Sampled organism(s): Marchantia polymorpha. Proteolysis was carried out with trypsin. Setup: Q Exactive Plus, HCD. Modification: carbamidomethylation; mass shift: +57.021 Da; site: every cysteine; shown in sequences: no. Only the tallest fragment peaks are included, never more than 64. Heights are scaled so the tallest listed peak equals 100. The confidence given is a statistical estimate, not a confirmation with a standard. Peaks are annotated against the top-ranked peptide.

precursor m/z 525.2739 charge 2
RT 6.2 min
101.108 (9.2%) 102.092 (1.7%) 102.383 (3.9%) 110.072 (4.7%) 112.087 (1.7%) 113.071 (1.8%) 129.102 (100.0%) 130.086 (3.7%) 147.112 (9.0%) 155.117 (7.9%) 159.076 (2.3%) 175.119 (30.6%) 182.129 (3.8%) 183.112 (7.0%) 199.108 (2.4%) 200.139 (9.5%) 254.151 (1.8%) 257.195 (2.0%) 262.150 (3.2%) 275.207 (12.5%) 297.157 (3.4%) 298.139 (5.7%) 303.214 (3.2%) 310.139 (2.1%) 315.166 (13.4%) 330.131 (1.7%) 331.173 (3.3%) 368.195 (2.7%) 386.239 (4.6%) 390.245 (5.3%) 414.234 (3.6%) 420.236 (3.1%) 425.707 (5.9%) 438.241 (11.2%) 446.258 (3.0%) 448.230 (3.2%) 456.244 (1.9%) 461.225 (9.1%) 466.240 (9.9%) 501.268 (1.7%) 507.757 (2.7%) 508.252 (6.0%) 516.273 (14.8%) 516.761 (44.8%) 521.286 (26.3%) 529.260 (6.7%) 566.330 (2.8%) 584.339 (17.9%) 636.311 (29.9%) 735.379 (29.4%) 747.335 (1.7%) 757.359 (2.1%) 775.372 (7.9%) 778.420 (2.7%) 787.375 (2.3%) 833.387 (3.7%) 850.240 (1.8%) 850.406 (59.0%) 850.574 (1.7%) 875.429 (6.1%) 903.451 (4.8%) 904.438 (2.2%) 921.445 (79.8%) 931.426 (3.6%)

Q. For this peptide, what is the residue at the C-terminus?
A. R, arginine.

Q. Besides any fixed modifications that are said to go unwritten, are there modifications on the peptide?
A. No, there is none to report.

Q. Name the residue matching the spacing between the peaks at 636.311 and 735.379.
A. The two peaks differ by 99.068; this matches valine (V), residue mass 99.068.

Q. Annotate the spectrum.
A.
101.11 a1
112.09 immonium R-NH3
175.12 y1
182.13 b2-H2O
183.11 b2-NH3
199.11 b4-NH3²⁺
200.14 b2
297.16 b3-H2O
298.14 b3-NH3
303.21 y2
315.17 b3
330.13 internal DVD
368.20 y6²⁺
386.24 a4
390.25 y3
414.23 b4
425.71 y7²⁺
461.23 y8²⁺
501.27 a5
516.27 p-H2O²⁺
516.76 p-NH3²⁺
521.29 y4
529.26 b5
636.31 y5
735.38 y6
747.34 b7
833.39 y7-NH3
850.41 y7
875.43 b8
921.45 y8

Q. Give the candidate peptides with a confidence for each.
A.
1. KADVDMSKR [0.99]
Probably mixed in: GTLGHPPDKK (2+), giving y1 147.11, b2 159.08, y2 275.21, b5 466.24, y5 584.34, b8 775.37, y7 778.42